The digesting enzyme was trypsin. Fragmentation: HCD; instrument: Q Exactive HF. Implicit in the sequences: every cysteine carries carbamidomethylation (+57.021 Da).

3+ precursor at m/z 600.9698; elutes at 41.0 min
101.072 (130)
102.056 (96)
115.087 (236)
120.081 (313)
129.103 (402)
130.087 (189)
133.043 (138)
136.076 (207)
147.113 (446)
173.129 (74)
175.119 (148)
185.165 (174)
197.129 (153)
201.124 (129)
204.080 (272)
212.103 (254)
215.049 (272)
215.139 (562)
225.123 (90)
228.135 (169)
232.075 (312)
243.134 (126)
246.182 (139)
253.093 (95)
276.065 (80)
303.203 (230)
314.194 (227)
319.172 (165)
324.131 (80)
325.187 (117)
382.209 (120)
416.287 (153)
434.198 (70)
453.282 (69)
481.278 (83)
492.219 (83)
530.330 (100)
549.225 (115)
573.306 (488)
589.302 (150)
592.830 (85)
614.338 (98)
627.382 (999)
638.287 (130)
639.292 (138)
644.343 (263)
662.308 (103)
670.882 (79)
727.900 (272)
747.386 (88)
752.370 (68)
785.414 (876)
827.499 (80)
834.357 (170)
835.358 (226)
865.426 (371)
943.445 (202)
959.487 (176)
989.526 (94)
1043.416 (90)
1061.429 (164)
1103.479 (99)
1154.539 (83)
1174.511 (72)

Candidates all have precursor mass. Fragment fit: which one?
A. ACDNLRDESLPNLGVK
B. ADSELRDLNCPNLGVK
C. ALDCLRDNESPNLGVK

Option A: ACDNLRDESLPNLGVK. Matched b and y ions per candidate: 16 for A, 9 for B and 9 for C.

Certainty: 0.99
Peak annotations: 627.38 = y6; 785.41 = y14^2; 147.11 = y1; 129.10 = y1-18; 865.43 = y15^2; 232.08 = b2; 204.08 = a2; 727.90 = y13^2; 212.10 = PN internal; 303.20 = y3; 314.19 = y6^2; 130.09 = y1-17; 228.14 = NL internal; 1061.43 = b9; 416.29 = y4; 246.18 = y2; 133.04 = imm. C(cam); 201.12 = SL internal; 382.21 = PNLG internal; 325.19 = LPN internal; 530.33 = y5; 614.34 = y11^2; 102.06 = imm. E; 1043.42 = b9-18; 481.28 = PNLGV internal; 827.50 = y8; 276.07 = CD internal; 670.88 = y12^2; 173.13 = SL-28 internal; 1174.51 = b10
Probably co-isolated: DHASVQLNVGDIDDSGR [z=3] - 175.12 = y1; 253.09 = b2; 319.17 = y3; 324.13 = b3; 434.20 = y4; 549.23 = y5; 638.29 = b6; 662.31 = y6; 834.36 = y8